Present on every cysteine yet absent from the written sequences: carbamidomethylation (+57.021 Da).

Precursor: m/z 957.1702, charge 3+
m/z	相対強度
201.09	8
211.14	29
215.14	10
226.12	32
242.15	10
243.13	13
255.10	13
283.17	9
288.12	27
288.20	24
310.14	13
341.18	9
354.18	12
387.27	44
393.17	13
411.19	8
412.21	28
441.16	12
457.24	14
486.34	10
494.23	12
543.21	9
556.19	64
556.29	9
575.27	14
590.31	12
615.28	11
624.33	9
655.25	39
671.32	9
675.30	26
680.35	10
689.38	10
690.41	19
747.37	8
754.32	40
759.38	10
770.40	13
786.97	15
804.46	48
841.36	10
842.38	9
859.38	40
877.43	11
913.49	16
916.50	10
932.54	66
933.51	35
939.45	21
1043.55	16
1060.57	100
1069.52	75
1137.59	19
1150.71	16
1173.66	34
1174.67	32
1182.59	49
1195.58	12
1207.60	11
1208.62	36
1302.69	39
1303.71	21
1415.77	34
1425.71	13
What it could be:
1. [Acetyl]-TEPPSETYPSPLLLELQQNGFVVIR (0.90)
Mods: acetylation on the N-terminus
Molecular formula: C131H205N31O41
Matched intensity: 33%
Bond coverage: 10 of 24
Protein: Phytanoyl-CoA dioxygenase family protein (SMACR_03481, A0A8S8ZXQ5)
Species: Sordaria macrospora
Observed mass: 2868.489 Da
Stretches of unproven order: T1-L13, G20-F21, I24-R25
Assignments: b2-H2O+ = 255.10, y2+ = 288.20, y3+ = 387.27, internal-EPPS = 411.19, y4+ = 486.34, internal-PPSETY = 675.30, y6+ = 690.41, y7+ = 804.46, y8+ = 932.54, y9-NH3+ = 1043.55, y9+ = 1060.57, y10+ = 1173.66, y11+ = 1302.69, y12+ = 1415.77

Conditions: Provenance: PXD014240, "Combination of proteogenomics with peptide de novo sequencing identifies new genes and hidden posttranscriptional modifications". The material is from Sordaria macrospora. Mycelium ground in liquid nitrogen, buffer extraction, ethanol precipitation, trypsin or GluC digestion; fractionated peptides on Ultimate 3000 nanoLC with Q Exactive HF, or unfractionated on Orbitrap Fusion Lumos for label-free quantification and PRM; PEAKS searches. Experimental condition: strain: R19027 (wild type); genotype: wild type; genome: PRJNA391581; material: mycelium; time: 7 days; medium: BMM liquid medium; method: trypsin digestion, pH 8. Cleavage enzyme: trypsin.